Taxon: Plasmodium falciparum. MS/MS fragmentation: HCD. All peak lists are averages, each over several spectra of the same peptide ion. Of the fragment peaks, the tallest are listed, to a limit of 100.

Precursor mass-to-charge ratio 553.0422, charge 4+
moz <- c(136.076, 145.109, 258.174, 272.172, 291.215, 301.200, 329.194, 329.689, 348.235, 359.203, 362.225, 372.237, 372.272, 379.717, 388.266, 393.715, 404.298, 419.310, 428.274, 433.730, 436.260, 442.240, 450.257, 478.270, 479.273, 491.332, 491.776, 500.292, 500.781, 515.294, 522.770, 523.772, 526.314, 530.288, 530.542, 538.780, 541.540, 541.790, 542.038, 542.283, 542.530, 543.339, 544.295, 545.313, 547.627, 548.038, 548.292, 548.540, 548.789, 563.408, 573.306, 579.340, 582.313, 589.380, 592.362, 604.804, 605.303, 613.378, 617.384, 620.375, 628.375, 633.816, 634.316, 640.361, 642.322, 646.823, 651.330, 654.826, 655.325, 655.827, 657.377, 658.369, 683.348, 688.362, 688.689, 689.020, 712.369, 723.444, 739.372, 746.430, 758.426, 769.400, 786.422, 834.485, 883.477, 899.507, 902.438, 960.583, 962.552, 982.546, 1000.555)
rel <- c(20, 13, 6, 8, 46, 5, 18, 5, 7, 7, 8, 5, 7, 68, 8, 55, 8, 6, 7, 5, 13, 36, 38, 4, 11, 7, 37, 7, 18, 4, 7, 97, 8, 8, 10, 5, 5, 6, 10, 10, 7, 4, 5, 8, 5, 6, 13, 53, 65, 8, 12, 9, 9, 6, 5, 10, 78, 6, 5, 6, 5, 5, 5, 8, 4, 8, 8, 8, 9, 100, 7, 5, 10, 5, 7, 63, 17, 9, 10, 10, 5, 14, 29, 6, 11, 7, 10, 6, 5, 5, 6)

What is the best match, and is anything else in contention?
[iTRAQ4plex]-LRENELTYYC[Carbamidomethyl]C[Carbamidomethyl]K[iTRAQ4plex]K[iTRAQ4plex], probability 0.99

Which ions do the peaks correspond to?
291.215 is y1; 563.408 is y2; 723.444 is y3; 362.225 is y3 2+; 883.477 is y4; 442.240 is y4 2+; 523.772 is y5 2+; 605.303 is y6 2+; 655.827 is y7 2+; 712.369 is y8 2+; 651.330 is y12 3+; 543.339 is b3; 272.172 is b3 2+; 657.377 is b4; 329.194 is b4 2+; 786.422 is b5; 393.715 is b5 2+; 899.507 is b6; 450.257 is b6 2+; 1000.555 is b7; 500.781 is b7 2+; 582.313 is b8 2+; 433.730 is y4-NH3 2+; 646.823 is y7-H2O 2+; 526.314 is b3-NH3; 769.400 is b5-NH3; 982.546 is b7-H2O; 491.776 is b7-H2O 2+; 573.306 is b8-H2O 2+; 655.325 is b9-NH3 2+; 758.426 is a5; 548.540 is precursor-H2O 4+; 548.789 is precursor-NH3 4+; 136.076 is immonium Y; 145.109 is intact tag; 329.689 is b4 2+ 13C; 658.369 is b4 13C

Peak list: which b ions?
b3, b4, b5, b6, b7 and b8.